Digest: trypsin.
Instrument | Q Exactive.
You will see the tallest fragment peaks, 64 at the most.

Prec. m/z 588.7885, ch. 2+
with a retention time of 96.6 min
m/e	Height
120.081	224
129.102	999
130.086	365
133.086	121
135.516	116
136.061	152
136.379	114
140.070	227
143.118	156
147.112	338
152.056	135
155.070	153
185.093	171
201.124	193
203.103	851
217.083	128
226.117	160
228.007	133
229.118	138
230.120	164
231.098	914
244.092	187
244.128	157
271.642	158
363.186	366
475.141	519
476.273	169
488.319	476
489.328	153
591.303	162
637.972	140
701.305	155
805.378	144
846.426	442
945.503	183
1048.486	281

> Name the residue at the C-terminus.
Lysine, i.e. K.

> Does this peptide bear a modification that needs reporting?
No, none to report.

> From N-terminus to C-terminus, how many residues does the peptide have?
Residues: 10.

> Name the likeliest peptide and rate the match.
1) KDQDVDLSEK | 0.99

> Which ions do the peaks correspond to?
y1 (147.112), y3 (363.186), y4 (476.273), y5 (591.303), y7 (805.378), y9 (1048.486), b2 (244.128), b6 (701.305), y1-H2O (129.102), y1-NH3 (130.086), b2-H2O (226.117)

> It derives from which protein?
UPF0619 GPI-anchored membrane protein AFUA_3G00880 (AFUA_3G00880, Q4WFV6, Aspergillus fumigatus), residues 24 to 33.